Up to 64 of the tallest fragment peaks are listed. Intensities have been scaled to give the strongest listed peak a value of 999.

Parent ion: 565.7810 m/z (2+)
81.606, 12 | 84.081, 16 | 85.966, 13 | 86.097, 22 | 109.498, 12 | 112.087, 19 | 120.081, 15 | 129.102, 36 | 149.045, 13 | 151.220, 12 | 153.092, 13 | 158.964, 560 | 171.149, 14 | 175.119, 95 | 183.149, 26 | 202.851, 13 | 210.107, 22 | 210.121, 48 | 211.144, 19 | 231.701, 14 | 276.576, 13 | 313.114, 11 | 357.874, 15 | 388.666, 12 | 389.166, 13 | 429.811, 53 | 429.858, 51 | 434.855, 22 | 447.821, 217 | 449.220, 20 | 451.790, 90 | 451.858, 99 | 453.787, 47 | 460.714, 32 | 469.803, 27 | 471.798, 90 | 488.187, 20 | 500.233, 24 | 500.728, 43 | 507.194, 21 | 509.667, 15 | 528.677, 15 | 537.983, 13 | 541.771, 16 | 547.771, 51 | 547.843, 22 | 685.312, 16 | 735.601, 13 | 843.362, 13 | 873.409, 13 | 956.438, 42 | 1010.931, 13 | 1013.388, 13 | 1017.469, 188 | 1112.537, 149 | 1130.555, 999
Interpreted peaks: imm(L/I) 86.097 | imm(R-NH3) 112.087 | y1 175.119 | a2 183.149 | b2 211.144 | y8++ 460.714 | y9-H2O++ 500.233 | y9-NH3++ 500.728 | b7 685.312 | b9 956.438 | y9 1017.469 | precursor 1130.555
Interpretation: LPSQGSDRDR [0.90]
Bond coverage: 4 of 9
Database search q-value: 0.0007
Taxon: Candidatus Nitrosocaldus
Observed mass: 1129.547 Da
Stretches of unproven order: S3-D7, R8-D9

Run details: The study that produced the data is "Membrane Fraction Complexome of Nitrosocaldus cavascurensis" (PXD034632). Sample organism: Candidatus Nitrosocaldus cavascurensis. The digestion used trypsin. The mass spectrometer was Q Exactive HF. Multiply charged fragments may be listed at their singly charged m/z, since the data were charge-deconvoluted.